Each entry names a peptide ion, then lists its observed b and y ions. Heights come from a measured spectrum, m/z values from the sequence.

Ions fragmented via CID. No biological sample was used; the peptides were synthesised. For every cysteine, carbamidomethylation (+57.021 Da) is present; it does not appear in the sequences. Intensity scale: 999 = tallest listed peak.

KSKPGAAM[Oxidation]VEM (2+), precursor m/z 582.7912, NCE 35
216.134	110	b2
279.101	42	y2
285.174	1	b6^2+
344.229	181	b3
378.169	45	y3
394.210	23	b8^2+
441.282	39	b4
443.744	178	b9^2+
475.228	10	y9^2+
498.303	32	b5
508.266	999	b10^2+
518.744	134	y10^2+
525.205	55	y4
569.341	116	b6
596.242	18	y5
640.378	81	b7
667.279	18	y6
724.300	34	y7
787.413	146	b8
821.353	534	y8
886.482	236	b9
949.448	71	y9
1015.524	49	b10
1036.480	319	y10

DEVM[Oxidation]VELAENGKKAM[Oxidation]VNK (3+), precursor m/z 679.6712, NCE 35
245.077	151	b2
254.133	5	y4^2+
261.156	13	y2
344.145	64	b3
360.224	22	y3
446.258	17	y8^2+
491.181	101	b4
503.279	69	y9^2+
507.260	21	y4
567.800	77	y10^2+
578.297	71	y5
590.249	80	b5
603.319	180	y11^2+
659.861	317	y12^2+
666.311	36	b12^2+
706.392	51	y6
719.292	27	b6
724.382	529	y13^2+
730.359	28	b13^2+
773.917	686	y14^2+
834.487	43	y7
839.395	79	b15^2+
847.434	999	y15^2+
888.929	135	b16^2+
891.508	16	y8
896.968	688	y16^2+
903.413	28	b8
945.950	138	b17^2+
961.490	11	y17^2+
1005.551	9	y9
1032.455	7	b9
1134.594	2	y10
1146.498	9	b10
1205.631	4	y11
1318.715	2	y12
1331.615	2	b12

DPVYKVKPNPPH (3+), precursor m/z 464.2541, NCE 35
156.077	65	y1
213.087	45	b2
232.616	1	y4^2+
253.130	20	y2
281.143	88	y5^2+
312.155	107	b3
345.190	26	y6^2+
350.182	106	y3
394.724	90	y7^2+
415.742	18	b7^2+
458.772	245	y8^2+
464.225	3	y4
464.269	3	b8^2+
475.219	34	b4
521.290	14	b9^2+
540.303	999	y9^2+
561.278	133	y5
569.816	34	b10^2+
589.838	283	y10^2+
603.314	8	b5
618.343	71	b11^2+
638.364	20	y11^2+
689.373	28	y6
702.382	23	b6
788.441	51	y7
830.477	13	b7
916.536	4	y8
927.530	1	b8
1041.573	2	b9
1138.625	1	b10

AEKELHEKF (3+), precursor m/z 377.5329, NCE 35
166.086	74	y1
201.087	131	b2
212.116	1	y3^2+
229.616	1	b4^2+
280.645	125	y4^2+
286.158	6	b5^2+
294.181	44	y2
329.182	60	b3
337.187	570	y5^2+
354.687	105	b6^2+
401.708	41	y6^2+
419.209	39	b7^2+
423.224	111	y3
458.225	289	b4
465.756	999	y7^2+
483.256	112	b8^2+
530.277	228	y8^2+
560.283	51	y4
571.309	24	b5
673.367	16	y5
708.367	16	b6
802.409	26	y6
837.410	16	b7

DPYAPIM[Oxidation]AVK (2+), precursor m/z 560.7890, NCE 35
213.087	33	b2
246.181	7	y2
289.173	1	y5^2+
317.218	14	y3
337.699	137	y6^2+
373.217	5	y7^2+
376.150	315	b3
447.187	531	b4
454.749	184	y8^2+
464.254	13	y4
503.276	100	y9^2+
544.240	19	b5
577.338	9	y5
657.324	8	b6
674.391	999	y6
745.428	368	y7
804.360	12	b7
875.397	14	b8
908.491	141	y8
974.465	51	b9

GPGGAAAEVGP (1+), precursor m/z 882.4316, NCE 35
269.124	4	b4
272.160	3	y3
340.162	17	b5
401.203	7	y4
411.199	50	b6
472.240	5	y5
482.236	74	b7
543.277	10	y6
611.278	244	b8
614.314	4	y7
671.336	10	y8
710.347	999	b9
728.357	29	y9
767.368	560	b10
825.410	15	y10

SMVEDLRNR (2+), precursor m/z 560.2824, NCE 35
175.119	76	y1
219.080	255	b2
279.677	999	y4^2+
289.162	141	y2
318.148	114	b3
337.191	326	y5^2+
416.205	9	b7^2+
445.263	62	y3
447.191	53	b4
451.246	270	y7^2+
473.227	27	b8^2+
516.766	142	y8^2+
673.374	102	y5
675.302	34	b6
802.417	76	y6
831.403	106	b7
901.485	56	y7
945.446	187	b8

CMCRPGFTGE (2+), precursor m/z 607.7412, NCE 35
205.082	72	y2
292.078	202	b2
306.130	337	y3
353.135	18	b5^2+
381.646	122	b6^2+
382.190	25	y7^2+
452.109	248	b3
453.198	237	y4
455.180	114	b7^2+
462.206	102	y8^2+
505.704	572	b8^2+
510.219	114	y5
527.726	223	y9^2+
534.215	719	b9^2+
608.210	5	b4
705.263	37	b5
762.284	192	b6
763.373	246	y7
909.353	561	b7
923.404	999	y8
1010.401	150	b8
1054.444	21	y9
1067.422	85	b9

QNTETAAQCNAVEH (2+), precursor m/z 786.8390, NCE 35
243.109	23	b2
285.119	60	y2
344.156	22	b3
384.188	119	y3
429.182	11	y7^2+
455.225	130	y4
464.701	8	y8^2+
473.199	55	b4
500.219	8	y9^2+
550.743	23	y10^2+
569.268	167	y5
574.247	42	b5
615.264	21	y11^2+
645.284	63	b6
665.788	43	y12^2+
716.321	67	b7
722.810	12	y13^2+
729.298	620	y6
844.380	82	b8
857.357	531	y7
928.394	999	y8
999.431	521	y9
1004.410	24	b9
1100.479	496	y10
1118.453	25	b10
1189.490	52	b11
1229.521	110	y11
1288.559	53	b12
1330.569	142	y12
1417.601	50	b13
1444.612	4	y13

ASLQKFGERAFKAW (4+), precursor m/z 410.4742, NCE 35
159.076	35	b2
202.618	1	y3^2+
205.097	14	y1
260.150	1	y6^3+
264.661	3	b5^2+
272.160	2	b3
276.134	8	y2
276.152	8	y4^2+
303.164	1	y7^3+
311.671	1	y5^2+
322.171	1	y8^3+
338.195	3	b6^2+
366.706	1	b7^2+
371.194	61	y9^3+
389.722	3	y6^2+
400.219	5	b4
404.229	1	y3
413.893	2	y10^3+
431.227	1	b8^2+
454.243	7	y7^2+
455.254	1	b12^3+
456.579	71	y11^3+
478.933	6	b13^3+
482.754	73	y8^2+
494.273	999	y12^3+
509.277	1	b9^2+
523.284	593	y13^3+
528.314	12	b5
551.298	1	y4
556.288	29	y9^2+
618.330	1	b11^2+
620.335	24	y10^2+
622.335	2	y5
675.382	2	b6
682.378	2	b12^2+
684.365	3	y11^2+
732.404	1	b7
907.478	1	y7

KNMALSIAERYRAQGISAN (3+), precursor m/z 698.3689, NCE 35
204.098	2	y2
223.115	1	b4^2+
243.145	6	b2
279.657	1	b5^2+
291.130	3	y3
323.173	1	b6^2+
374.186	7	b3
404.214	6	y4
415.234	2	b8^2+
445.223	5	b4
461.235	4	y5
490.251	3	y9^2+
558.307	18	b5
568.302	42	y10^2+
589.294	13	y6
632.823	39	y11^2+
639.337	10	b11^2+
645.339	25	b6
660.331	47	y7
668.342	20	y12^2+
717.388	12	b12^2+
724.884	13	y13^2+
752.906	7	b13^2+
758.423	11	b7
768.400	44	y14^2+
816.432	57	y8
816.936	57	b14^2+
824.942	108	y15^2+
829.460	14	b8
845.446	9	b15^2+
860.460	176	y16^2+
901.988	49	b16^2+
925.981	323	y17^2+
945.504	25	b17^2+
958.503	21	b9
979.496	4	y9
981.023	170	b18^2+
983.002	999	y18^2+
1114.604	1	b10
1135.597	4	y10
1264.639	2	y11
1277.667	1	b11
1535.792	1	y14